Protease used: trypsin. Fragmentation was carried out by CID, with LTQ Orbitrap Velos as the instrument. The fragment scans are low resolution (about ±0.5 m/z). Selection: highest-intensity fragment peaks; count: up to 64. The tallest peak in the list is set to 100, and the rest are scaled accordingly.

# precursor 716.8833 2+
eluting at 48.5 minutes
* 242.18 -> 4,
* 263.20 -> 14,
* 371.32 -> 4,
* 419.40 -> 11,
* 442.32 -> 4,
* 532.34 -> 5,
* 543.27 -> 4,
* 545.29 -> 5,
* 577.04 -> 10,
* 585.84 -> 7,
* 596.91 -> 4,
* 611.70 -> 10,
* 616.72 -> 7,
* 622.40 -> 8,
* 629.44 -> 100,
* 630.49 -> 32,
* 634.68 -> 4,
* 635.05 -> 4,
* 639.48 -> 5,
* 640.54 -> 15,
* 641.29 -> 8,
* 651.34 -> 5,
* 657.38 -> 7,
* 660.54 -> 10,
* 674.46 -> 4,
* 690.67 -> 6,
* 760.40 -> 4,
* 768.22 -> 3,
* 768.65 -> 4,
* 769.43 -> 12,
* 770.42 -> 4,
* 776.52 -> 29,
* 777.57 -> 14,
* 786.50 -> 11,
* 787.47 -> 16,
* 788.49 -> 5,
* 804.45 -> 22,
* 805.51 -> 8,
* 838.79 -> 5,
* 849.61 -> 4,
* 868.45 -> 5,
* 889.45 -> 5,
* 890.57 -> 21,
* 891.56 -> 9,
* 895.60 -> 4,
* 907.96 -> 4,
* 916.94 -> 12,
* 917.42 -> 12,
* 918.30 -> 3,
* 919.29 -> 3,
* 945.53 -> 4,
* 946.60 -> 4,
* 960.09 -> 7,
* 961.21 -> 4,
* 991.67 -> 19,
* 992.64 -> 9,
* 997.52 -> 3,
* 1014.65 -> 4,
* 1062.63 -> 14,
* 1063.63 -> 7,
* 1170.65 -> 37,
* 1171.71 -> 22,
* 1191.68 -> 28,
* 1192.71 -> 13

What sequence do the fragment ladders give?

Converting the precursor at m/z 716.8833 (2+) to neutral mass gives 1431.752 Da.

y series, read from the C-terminus, beginning at water plus a proton (19.018):
y2 263.20: +244.18 = maybe D + E, or F + P, or L/I + M, or M(+15.99) + P; order not shown
y3 419.40: +156.20 = R
y4 532.34: +112.94 = L/I
y5 629.44: +97.10 = P
y6 776.52: +147.08 = F
y7 890.57: +114.05 = N
y8 991.67: +101.10 = T
y9 1062.63: +70.96 = A
y10 1191.68: +129.05 = E
Between the last y ion and the whole peptide (MH+): 241.08 = maybe K/Q + L/I; order not shown

In the b series, reading runs from the N-terminus and begins at a proton (1.007):
b2 242.18: +241.17 = maybe K/Q + L/I; order not shown
b3 371.32: +129.14 = E
b4 442.32: +71.00 = A
b5 543.27: +100.95 = T
b6 657.38: +114.11 = N
b7 804.45: +147.07 = F
b9 1014.65: +210.20 = maybe L/I + P; order not shown
b10 1170.65: +156.00 = R
Beyond the last b ion, up to the whole peptide (MH+, less water): 244.10 = maybe D + E, or F + P, or L/I + M, or M(+15.99) + P; order not shown

So far the sequence reads [gap 241.17]EATNFPLR[gap 244.18], with masses in place of the unread parts. L stands for leucine or isoleucine, which have the same mass.

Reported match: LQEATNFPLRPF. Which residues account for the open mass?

LQ accounts for the 241.17 gap (calc. 241.143).
PF accounts for the 244.18 gap (calc. 244.121).
Total: 1431.751 Da calculated, 1431.752 Da from the precursor.

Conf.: 99%
Peak identities: 263.20: y2 | 419.40: y3 | 532.34: y4 | 629.44: y5 | 776.52: y6 | 890.57: y7 | 991.67: y8 | 1062.63: y9 | 1191.68: y10 | 660.54: y11^2 | 242.18: b2 | 371.32: b3 | 442.32: b4 | 543.27: b5 | 657.38: b6 | 804.45: b7 | 1014.65: b9 | 1170.65: b10 | 639.48: b6-18 | 786.50: b7-18 | 787.47: b7-17 | 997.52: b9-17 | 630.49: y5 M+1 | 777.57: y6 M+1 | 788.49: b7-17 M+1 | 805.51: b7 M+1 | 891.56: y7 M+1 | 992.64: y8 M+1 | 1063.63: y9 M+1 | 1171.71: b10 M+1 | 1192.71: y10 M+1